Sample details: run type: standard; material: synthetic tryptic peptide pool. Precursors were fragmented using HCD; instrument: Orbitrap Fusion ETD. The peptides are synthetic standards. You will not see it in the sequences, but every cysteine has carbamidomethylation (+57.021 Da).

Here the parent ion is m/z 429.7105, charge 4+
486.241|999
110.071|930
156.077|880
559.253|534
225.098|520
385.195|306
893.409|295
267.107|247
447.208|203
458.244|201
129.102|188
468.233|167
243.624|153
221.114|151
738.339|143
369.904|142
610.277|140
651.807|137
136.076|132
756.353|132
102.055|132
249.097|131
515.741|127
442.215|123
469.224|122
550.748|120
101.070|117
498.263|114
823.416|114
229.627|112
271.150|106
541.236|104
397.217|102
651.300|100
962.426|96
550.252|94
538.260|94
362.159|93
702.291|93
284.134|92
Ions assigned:
156.077 → y(1)+
284.134 → y(2)+
397.217 → y(3)+
498.263 → y(4)+
756.353 → y(6)+
893.409 → y(7)+
447.208 → y(7)++
515.741 → y(8)++
559.253 → y(9)++
271.150 → b(2)+
385.195 → b(3)+
486.241 → b(4)+
243.624 → b(4)++
823.416 → b(7)+
267.107 → y(2)-NH3+
610.277 → y(5)-NH3+
738.339 → y(6)-H2O+
550.252 → y(9)-H2O++
468.233 → b(4)-H2O+
651.300 → b(11)-H2O++
458.244 → a(4)+
225.098 → internal-SH
362.159 → internal-SHH
101.070 → Q immonium
102.055 → E immonium
110.071 → H immonium
550.748 → y(9)-H2O++ M+1
651.807 → b(11)-H2O++ M+1
Match: NRNTLSHHEETLQH, secure, 99%
Modifications: none | Calculated mass: 1714.8135 Da | Precursor error: -0.4 ppm | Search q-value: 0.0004 | Specificity: one end was not made by the enzyme | Residues whose order the peaks leave open: N1-R2